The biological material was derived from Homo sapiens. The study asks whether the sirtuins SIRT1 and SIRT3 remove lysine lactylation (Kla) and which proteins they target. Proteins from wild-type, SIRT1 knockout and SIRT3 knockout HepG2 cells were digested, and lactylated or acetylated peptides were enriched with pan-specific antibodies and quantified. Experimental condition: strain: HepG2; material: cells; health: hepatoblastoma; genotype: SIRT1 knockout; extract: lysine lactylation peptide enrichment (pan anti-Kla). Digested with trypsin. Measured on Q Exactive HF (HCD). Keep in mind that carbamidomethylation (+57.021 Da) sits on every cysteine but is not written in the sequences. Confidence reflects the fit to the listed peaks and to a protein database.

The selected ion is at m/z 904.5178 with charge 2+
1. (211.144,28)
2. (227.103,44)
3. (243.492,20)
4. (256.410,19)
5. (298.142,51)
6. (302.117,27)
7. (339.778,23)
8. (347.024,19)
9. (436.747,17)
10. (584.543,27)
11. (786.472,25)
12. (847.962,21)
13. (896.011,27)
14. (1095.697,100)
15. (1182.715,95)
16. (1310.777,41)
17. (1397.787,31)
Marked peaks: b2 at 211.144 | int PE at 227.103 | y6 at 786.472 | y15++ at 847.962 | prec-NH3++ at 896.011 | y9 at 1095.697 | y10 at 1182.715 | y11 at 1310.777 | y12 at 1397.787
Assignment: LPEASQSPLVLK(lac)QAVR - unlikely, 35%